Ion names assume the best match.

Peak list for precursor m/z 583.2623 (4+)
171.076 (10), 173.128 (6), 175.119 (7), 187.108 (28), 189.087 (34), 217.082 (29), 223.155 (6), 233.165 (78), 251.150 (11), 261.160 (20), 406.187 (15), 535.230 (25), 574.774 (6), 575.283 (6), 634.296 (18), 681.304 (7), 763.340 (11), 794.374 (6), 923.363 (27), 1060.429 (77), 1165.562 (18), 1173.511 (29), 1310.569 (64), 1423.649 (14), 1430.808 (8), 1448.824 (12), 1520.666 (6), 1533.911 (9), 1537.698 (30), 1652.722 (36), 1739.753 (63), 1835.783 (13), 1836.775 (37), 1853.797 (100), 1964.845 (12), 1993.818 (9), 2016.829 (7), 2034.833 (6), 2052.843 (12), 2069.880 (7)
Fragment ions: y1 +R (175.12), y3 +AC[Carbamidomethyl] (406.19), y4 +E (535.23), y5 +V (634.30), y6 +E (763.34), y7 +C[Carbamidomethyl] (923.36), y8 +H (1060.43), y9 +I (1173.51), y10 +H (1310.57), y11 +I (1423.65), y12 +N (1537.70), y13 +D (1652.72), y14 +S (1739.75), y15 +N (1853.80), y17 +SE (2069.88), b2 +FL (261.16), y12-NH3 (1520.67), y15-H2O (1835.78), y15-NH3 (1836.78), y16-H2O (1964.85), y17-NH3 (2052.84), a2 (233.17), internal-SE-CO (189.09), internal-SE (217.08), internal-IH-CO (223.16), internal-IH (251.15)
Proposed peptides:
  FLSENSDNIHIHC[Carbamidomethyl]EVEAC[Carbamidomethyl]R - 0.99
Theoretical neutral mass: 2329.0216 Da; Explained intensity: 85%; Bonds covered: 15 of 18; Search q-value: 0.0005; From protein: ZP domain-containing protein (NEMVEDRAFT_v1g204835, A7S0C8); Order taken from the database: F1-L2, S3-E4, A17-C18

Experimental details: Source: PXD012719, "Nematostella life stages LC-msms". Species: Nematostella vectensis. Proteins were digested with trypsin. Tandem mass spectra were obtained on Q Exactive. Fragments with a clear isotope pattern were recalculated as singly charged ions.